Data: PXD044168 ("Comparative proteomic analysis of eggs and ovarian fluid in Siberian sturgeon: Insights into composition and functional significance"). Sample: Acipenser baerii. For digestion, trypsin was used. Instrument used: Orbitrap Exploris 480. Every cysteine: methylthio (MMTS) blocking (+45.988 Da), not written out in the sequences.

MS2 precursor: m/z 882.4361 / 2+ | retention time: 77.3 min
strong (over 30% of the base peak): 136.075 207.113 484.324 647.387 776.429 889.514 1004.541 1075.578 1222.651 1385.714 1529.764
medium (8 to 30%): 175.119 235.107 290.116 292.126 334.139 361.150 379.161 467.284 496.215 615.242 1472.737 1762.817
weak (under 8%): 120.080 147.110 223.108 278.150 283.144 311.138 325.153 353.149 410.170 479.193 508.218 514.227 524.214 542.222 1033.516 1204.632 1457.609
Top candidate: AYGSYFADLEYPLVR
Assignment confidence: very high
Modified residues: none | Chemical formula: C84H118N18O24 | Calculated monoisotopic mass: 1762.8566 Da | Precursor error: +0.6 ppm | Bond coverage: 11 of 14 | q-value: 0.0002 | Source protein: Zona pellucida sperm-binding protein 4 (ZP4, A0AAD8G097) | Position in protein: 351-365
Peak assignments: immonium F 120.080, immonium Y 136.075, y1 175.119, a2 207.113, b2 235.107, YF-CO internal 283.144, b3 292.126, YF internal 311.138, FAD internal 334.139, b4-H2O 361.150, b4 379.161, y4 484.324, a5 514.227, b5-H2O 524.214, b5 542.222, y5 647.387, y6 776.429, y7 889.514, y8 1004.541, y9 1075.578, y10-H2O 1204.632, y10 1222.651, y11 1385.714, y12 1472.737, y13 1529.764